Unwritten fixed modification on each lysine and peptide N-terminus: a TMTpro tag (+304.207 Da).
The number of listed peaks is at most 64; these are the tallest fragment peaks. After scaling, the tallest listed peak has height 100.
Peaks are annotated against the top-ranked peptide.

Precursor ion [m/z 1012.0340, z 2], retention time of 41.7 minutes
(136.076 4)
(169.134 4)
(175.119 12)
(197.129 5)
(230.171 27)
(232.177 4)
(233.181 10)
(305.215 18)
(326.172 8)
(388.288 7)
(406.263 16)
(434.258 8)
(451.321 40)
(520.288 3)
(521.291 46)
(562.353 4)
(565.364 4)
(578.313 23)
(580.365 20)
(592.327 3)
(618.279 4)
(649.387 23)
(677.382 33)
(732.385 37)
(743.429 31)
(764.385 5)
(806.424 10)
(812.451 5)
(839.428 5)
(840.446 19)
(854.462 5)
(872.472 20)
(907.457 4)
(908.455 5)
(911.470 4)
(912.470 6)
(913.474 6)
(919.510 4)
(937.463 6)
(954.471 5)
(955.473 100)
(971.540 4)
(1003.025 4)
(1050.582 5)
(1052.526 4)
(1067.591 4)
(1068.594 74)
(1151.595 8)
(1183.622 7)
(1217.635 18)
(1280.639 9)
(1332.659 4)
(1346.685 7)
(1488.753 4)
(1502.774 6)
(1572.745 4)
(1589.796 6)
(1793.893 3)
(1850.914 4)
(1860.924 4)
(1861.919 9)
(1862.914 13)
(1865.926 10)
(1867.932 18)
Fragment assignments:
451.321,y1
580.365,y2
743.429,y3
872.472,y4
971.540,y5
1068.594,y6
1183.622,y7
1346.685,y8
1502.774,y10
406.263,b1
521.291,b2
578.313,b3
677.382,b4
840.446,b5
955.473,b6
1052.526,b7
1151.595,b8
1280.639,b9
1572.745,b11
562.353,y2-H2O
854.462,y4-H2O
1050.582,y6-H2O
937.463,b6-H2O
649.387,a4
812.451,a5
1003.025,precursor-H2O^2
169.134,int. PV-CO
197.129,int. PV
326.172,int. PVE
618.279,int. PVEYE
136.076,imm Y
305.215,whole tag
Proposed peptides:
- TDGVYDPVEYEK, probability 99%
Calculated monoisotopic mass: 2022.0443 Da
Explained intensity: 68%
Cleavages seen: 11 of 11
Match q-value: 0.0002
Observed mass: 2022.053 Da

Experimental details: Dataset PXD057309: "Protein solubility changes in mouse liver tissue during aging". Sample origin: Mus musculus. The study examines how protein solubility changes in mouse liver with age, profiling soluble and insoluble (insolubilome) protein fractions. Liver tissue fractions from mice of different ages were TMT 18-plex labelled, pooled and fractionated, so each run holds all conditions. Experimental condition: run type: fraction series; material: liver; fraction: 22. Enzyme: trypsin. Note that the data were acquired on Orbitrap Exploris 480 with HCD fragmentation.